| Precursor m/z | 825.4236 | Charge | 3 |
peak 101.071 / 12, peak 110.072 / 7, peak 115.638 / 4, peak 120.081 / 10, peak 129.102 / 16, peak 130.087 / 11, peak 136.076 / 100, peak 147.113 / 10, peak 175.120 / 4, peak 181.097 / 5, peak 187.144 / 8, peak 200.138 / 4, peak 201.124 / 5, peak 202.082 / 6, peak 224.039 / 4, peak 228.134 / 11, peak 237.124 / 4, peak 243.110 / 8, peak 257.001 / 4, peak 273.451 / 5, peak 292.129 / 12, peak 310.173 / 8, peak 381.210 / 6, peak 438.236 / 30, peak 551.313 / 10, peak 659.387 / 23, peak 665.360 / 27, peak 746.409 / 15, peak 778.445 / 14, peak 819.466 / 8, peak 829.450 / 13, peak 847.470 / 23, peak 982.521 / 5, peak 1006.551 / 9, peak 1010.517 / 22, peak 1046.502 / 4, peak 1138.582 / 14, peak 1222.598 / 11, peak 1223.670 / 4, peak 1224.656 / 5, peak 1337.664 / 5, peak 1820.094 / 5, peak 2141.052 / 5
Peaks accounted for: 101.071: Q immonium, 120.081: F immonium, 129.102: y1-H2O, 130.087: y1-NH3, 136.076: Y immonium, 147.113: y1, 200.138: int. IN-CO, 201.124: int. LS, 202.082: int. NS, 228.134: int. IN, 243.110: int. QN, 292.129: int. YQ, 310.173: y2, 381.210: y3, 438.236: y4, 551.313: y5, 659.387: b5, 665.360: y6, 746.409: b6, 778.445: y7, 819.466: a7, 829.450: b7-H2O, 847.470: b7, 1006.551: y9, 1010.517: b8, 1138.582: b9
Likeliest peptide: FRELLSTYQNSEDLINIGAYK
Chance of being right: 99%
Mods: none | Theoretical neutral mass: 2473.2489 Da | Precursor error: +0.0 ppm | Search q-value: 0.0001 | Source protein: Flagellum-specific ATP synthase (fliI, P23445) | Position in protein: 372-392 | Species: Bacillus subtilis | Measured neutral mass: 2473.249 Da

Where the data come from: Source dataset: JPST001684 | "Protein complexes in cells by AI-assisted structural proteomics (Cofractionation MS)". The sample comes from Bacillus subtilis subsp. subtilis str. 168. Recorded for this sample: strain: 168. Proteins were subjected to digestion with trypsin. Run on Q Exactive.